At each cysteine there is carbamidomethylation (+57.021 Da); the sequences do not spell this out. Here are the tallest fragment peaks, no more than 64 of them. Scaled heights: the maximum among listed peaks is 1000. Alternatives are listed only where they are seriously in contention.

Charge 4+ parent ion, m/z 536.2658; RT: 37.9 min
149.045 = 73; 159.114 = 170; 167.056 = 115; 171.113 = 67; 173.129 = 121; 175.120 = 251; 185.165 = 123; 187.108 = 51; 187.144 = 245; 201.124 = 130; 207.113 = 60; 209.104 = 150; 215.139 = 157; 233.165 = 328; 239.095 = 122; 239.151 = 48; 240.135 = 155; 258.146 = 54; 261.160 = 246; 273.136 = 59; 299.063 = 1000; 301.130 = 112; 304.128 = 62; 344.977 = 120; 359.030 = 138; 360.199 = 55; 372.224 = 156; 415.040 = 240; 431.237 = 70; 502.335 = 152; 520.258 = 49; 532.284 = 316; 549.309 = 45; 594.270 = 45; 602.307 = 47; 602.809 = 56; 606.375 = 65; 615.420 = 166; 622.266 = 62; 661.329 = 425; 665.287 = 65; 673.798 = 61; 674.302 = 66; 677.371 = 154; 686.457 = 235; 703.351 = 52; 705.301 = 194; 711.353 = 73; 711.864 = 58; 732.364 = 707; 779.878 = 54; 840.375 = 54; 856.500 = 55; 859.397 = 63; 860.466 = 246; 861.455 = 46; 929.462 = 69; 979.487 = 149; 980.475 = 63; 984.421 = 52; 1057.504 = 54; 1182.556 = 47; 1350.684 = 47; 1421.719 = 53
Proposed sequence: VSSFYHAFSGAQKAETAANR
How sure: 99%
Mods: none
Calculated monoisotopic mass: 2141.0290 Da
Mass error: +2.4 ppm
Intensity explained: 30%
Stretches of unproven order: V1-S2, S3-Y5, S9-Q12, A18-N19
Assigned peaks: 159.114 a2 | 175.120 y1 | 187.108 b2 | 360.199 y3 | 431.237 y4 | 520.258 y15(3+) | 532.284 y5 | 602.307 y12(2+) | 602.809 y12(2+) isotope | 661.329 y6 | 711.353 y14(2+) | 732.364 y7 | 860.466 y8 | 1350.684 y13 | 1421.719 y14

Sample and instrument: Sample organism: Homo sapiens. Sample conditions: material: cultured colon cancer cells; method: Q Exactive LC-MS/MS. Peptide fragmentation: HCD.